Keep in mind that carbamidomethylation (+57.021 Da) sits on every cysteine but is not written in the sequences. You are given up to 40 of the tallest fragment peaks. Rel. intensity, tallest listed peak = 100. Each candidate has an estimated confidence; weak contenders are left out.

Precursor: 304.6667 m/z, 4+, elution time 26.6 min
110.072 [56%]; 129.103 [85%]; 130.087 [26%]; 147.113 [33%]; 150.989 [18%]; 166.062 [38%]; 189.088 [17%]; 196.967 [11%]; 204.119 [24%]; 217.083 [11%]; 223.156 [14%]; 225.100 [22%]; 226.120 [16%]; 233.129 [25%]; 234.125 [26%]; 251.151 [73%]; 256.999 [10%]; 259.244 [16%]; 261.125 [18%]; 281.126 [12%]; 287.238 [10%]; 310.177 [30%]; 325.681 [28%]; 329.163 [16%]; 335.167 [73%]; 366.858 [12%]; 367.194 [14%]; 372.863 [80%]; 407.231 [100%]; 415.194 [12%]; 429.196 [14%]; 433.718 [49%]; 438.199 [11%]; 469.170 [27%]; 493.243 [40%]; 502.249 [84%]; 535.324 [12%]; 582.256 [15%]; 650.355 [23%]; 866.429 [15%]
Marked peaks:
  110.07 immonium H
  129.10 y1-H2O+
  130.09 y1-NH3+
  147.11 y1+
  189.09 int SE-CO
  204.12 y3++
  217.08 int SE
  223.16 int IH-CO
  225.10 int HS
  233.13 int PY-CO
  251.15 int IH
  261.13 int PY
  310.18 y2+
  325.68 y5++
  335.17 y8+++
  372.86 y9+++
  407.23 y3+
  433.72 y7++
  469.17 int HSED
  493.24 y8-H2O++
  502.25 y8++
  535.32 y4+
  650.36 y5+
  866.43 y7+
Peptide call: VIHSEDKPYK - 0.99
Modified residues: none
Formula: C55H86N14O17
Calculated monoisotopic mass: 1214.6295 Da
Share of listed intensity explained: 79%
Bonds covered: 8 of 9
Source protein: PR domain zinc finger protein 5 (PRDM5, Q9NQX1)
Location: 368-377
Taxon: Homo sapiens

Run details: Source species: Homo sapiens. The digestion used trypsin. Peptides were fragmented with HCD.